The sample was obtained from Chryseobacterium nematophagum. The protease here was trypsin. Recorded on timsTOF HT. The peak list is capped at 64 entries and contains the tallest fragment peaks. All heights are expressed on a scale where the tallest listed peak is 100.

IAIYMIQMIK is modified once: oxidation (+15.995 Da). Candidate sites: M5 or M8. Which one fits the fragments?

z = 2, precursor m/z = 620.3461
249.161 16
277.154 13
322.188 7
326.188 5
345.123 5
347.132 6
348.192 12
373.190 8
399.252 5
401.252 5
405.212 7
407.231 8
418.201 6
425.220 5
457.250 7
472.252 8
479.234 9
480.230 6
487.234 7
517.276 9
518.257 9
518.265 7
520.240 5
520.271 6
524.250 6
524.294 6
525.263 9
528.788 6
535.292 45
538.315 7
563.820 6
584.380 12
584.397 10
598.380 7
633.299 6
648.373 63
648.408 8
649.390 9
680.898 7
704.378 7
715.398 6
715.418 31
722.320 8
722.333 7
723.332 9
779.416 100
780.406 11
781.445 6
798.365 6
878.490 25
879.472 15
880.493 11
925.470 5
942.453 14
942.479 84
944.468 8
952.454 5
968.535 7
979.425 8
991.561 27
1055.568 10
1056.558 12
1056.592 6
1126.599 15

Placement on M8 fits y3 at 407.231, y4 at 535.292 and y5 at 648.373; placement on M5 does not. The answer is M8, corresponding to IAIYMIQM(+15.99)IK.

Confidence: 99%
Marked peaks: y3 +M(+15.99)IK = 407.23, y4 +Q = 535.29, y5 +I = 648.37, y6 +M = 779.42, y7 +Y = 942.48, y8 +I = 1055.57, y9 +A = 1126.60, y4-NH3 = 518.27, y5-CH4SO = 584.38, y6-CH4SO = 715.42, y8-CH4SO = 991.56, internal-IY-CO = 249.16, internal-IY = 277.15, internal-AIY = 348.19, internal-MIQ = 373.19, internal-AIYM = 479.23